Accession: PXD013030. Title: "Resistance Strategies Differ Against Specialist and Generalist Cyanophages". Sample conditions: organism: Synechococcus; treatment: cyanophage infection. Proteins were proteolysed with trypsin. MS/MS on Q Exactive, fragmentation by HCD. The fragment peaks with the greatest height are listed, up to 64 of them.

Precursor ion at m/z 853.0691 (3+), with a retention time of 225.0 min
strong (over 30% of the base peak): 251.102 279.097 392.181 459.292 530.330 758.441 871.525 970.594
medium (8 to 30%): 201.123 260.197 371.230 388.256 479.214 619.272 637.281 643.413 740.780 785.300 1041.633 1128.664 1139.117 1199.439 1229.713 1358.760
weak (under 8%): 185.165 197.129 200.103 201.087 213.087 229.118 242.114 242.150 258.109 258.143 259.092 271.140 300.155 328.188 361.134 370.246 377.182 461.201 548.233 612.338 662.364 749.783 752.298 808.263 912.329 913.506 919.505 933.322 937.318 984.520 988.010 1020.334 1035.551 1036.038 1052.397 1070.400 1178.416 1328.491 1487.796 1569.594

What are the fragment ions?
260.197 = y2, 388.256 = y3, 459.292 = y4, 530.330 = y5, 643.413 = y6, 758.441 = y7, 871.525 = y8, 970.594 = y9, 1041.633 = y10, 1128.664 = y11, 1229.713 = y12, 1358.760 = y13, 1487.796 = y14, 279.097 = b2, 392.181 = b3, 479.214 = b4, 637.281 = b6, 1070.400 = b10, 1328.491 = b12, 370.246 = y3-H2O, 371.230 = y3-NH3, 461.201 = b4-H2O, 548.233 = b5-H2O, 619.272 = b6-H2O, 1052.397 = b10-H2O, 1569.594 = b15-H2O, 251.102 = a2, 200.103 = AQ internal, 201.087 = AE internal, 201.123 = LS internal, 229.118 = LD internal, 242.150 = QL internal, 258.143 = SAV internal, 259.092 = EE internal, 271.140 = AAQ internal, 300.155 = DLA internal, 328.188 = VLD internal, 361.134 = SSAD internal

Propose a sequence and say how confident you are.
1) DYLSSADC[Carbamidomethyl]SAEETSAVLDLAAQLK (0.99)

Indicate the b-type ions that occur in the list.
b2, b3, b4, b6, b10 and b12.